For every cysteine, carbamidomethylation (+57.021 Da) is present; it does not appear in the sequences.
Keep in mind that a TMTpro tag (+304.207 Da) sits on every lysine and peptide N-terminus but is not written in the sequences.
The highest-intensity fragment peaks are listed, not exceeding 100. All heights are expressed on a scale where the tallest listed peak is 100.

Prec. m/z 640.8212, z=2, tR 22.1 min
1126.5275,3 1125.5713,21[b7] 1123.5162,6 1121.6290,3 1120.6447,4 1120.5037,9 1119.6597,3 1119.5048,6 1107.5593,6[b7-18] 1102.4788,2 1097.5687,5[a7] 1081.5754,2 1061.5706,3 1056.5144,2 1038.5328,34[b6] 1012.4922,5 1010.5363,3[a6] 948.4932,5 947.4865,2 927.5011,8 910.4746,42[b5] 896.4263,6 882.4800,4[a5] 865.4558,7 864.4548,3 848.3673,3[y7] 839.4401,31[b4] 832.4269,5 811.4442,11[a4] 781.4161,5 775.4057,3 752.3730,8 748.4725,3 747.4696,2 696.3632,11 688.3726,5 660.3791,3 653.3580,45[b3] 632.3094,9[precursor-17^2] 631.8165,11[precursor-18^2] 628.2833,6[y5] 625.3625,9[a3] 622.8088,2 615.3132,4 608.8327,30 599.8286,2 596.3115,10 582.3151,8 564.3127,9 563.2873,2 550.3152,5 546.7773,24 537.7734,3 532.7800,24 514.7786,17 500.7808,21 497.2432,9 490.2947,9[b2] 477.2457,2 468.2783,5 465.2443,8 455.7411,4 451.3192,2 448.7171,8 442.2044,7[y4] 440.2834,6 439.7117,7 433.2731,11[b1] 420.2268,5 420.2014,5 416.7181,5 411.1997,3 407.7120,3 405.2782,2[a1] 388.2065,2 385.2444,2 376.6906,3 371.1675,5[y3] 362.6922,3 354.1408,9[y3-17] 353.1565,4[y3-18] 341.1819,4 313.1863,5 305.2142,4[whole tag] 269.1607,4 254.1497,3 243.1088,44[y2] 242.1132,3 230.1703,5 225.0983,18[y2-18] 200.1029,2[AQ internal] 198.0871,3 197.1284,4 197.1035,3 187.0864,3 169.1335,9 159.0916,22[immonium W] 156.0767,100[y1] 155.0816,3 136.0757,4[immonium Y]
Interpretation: QGYWAQSH (99%)
PTMs: only the fixed ones; Calculated monoisotopic mass: 1279.6270 Da; Error: +0.6 ppm; Bond coverage: 7 of 7; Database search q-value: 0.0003; From protein: TBC1 domain family member 24 (Tbc1d24, Q3UUG6); Residues: 41-48; Organism: Mus musculus; Precursor neutral mass: 1279.628 Da; Peptide ends: one end was not made by the enzyme

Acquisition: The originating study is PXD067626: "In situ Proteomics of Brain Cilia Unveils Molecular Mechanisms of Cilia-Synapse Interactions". Organism(s): Mus musculus. Recorded for this sample: extract: streptavidin-enriched biotinylated proteins; fraction: fraction 5. Proteins were digested with trypsin. Fragmented using HCD.